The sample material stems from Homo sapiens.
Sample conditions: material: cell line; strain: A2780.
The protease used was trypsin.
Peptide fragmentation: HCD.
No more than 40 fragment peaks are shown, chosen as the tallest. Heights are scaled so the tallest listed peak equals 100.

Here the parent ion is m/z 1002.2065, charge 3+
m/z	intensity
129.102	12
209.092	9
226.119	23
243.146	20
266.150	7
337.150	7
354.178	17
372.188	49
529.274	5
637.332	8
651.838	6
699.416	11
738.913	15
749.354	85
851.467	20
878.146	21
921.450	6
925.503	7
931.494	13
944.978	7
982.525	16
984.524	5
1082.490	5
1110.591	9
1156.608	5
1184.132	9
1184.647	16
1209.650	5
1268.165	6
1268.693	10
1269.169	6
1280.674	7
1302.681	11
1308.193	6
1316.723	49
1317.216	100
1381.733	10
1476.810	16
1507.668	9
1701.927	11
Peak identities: 129.102 -> y_1-H2O | 226.119 -> b_2-NH3 | 243.146 -> b_2 | 266.150 -> int. PPA | 354.178 -> b_3-H2O | 372.188 -> b_3 | 637.332 -> b_6 | 651.838 -> b_12++ | 699.416 -> y_6 | 738.913 -> y_14++ | 851.467 -> y_16++ | 878.146 -> y_25+++ | 925.503 -> y_8 | 982.525 -> y_9 | 1110.591 -> y_10 | 1156.608 -> b_11-H2O | 1184.132 -> y_22++ | 1209.650 -> y_11 | 1268.165 -> y_24++ | 1280.674 -> y_12 | 1302.681 -> b_12 | 1308.193 -> y_25-NH3++ | 1316.723 -> y_25++ | 1317.216 -> y_25++ 13C | 1381.733 -> b_13-H2O | 1476.810 -> y_14 | 1701.927 -> y_16
Peptide call: NKEPPAPAQQLQPQPVAVQGPEPARVEK picked at isotope +1 [90%]
Modified residues: none; Chemical formula: C132H215N39O41; Calculated mass: 3002.5938 Da; Backbone bonds with an ion: 12 of 27; Organism: Homo sapiens; Measured neutral mass: 3003.598 Da (M+1 peak); Residues whose order the peaks leave open: N1-K2, P5-A6, P7-Q12, P13-Q14, P15-V16, P21-E22, P23-K28